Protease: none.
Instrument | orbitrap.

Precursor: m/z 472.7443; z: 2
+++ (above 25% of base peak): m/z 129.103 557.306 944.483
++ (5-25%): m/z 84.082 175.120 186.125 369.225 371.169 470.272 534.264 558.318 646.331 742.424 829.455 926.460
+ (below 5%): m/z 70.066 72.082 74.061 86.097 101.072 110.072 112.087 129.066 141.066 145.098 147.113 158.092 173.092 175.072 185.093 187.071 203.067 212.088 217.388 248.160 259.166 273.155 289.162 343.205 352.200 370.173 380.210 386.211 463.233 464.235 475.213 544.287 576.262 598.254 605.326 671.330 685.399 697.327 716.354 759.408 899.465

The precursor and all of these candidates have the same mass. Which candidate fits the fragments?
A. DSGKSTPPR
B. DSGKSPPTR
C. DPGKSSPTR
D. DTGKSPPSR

A, that is, DSGKSTPPR.

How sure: confident
Peak assignments: immonium P at 70.066 | immonium T at 74.061 | immonium K-NH3 at 84.082 | immonium R-NH3 at 112.087 | y1-NH3 at 158.092 | a2 at 175.072 | y1 at 175.120 | b2 at 203.067 | internal SGK at 273.155 | y6++ at 343.205 | y3-NH3 at 352.200 | y3 at 369.225 | b4-H2O at 370.173 | prec-NH3++ at 464.235 | y4 at 470.272 | b5 at 475.213 | y5 at 557.306 | b6 at 576.262 | y6 at 685.399 | y7 at 742.424 | y8 at 829.455 | prec at 944.483